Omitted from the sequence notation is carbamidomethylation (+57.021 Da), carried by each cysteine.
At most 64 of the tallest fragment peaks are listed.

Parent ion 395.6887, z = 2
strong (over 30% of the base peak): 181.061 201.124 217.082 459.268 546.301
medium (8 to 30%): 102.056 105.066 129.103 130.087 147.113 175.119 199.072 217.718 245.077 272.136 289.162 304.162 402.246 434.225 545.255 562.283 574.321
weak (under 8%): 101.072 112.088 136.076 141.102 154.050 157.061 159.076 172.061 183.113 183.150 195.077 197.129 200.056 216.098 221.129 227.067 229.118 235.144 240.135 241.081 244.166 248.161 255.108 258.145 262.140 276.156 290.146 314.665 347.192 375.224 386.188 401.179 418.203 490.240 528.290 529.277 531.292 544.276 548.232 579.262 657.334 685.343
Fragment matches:
E immonium	102.056
R-17 immonium	112.088
y1	175.119
a2	217.082
b2-18	227.067
int. SGL-18	240.135
b2	245.077
int. SGL	258.145
y2-17	272.136
y2	289.162
y3	402.246
y4	459.268
y5-18	528.290
y5-17	529.277
y5	546.301
y6-18	657.334
Putative peptide: DESGLNR [near certain, 99%]
Modified residues: none | Theoretical neutral mass: 789.3617 Da | Bond coverage: 5 of 6 | Order not fixed by the main ion series: D1-E2

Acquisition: Species of origin: Homo sapiens. Recorded for this sample: material: brain tissue; clinical group: idiopathic Parkinson's disease. Proteins were digested with trypsin. For these measurements the instrument was Q Exactive HF and fragmentation was done by HCD.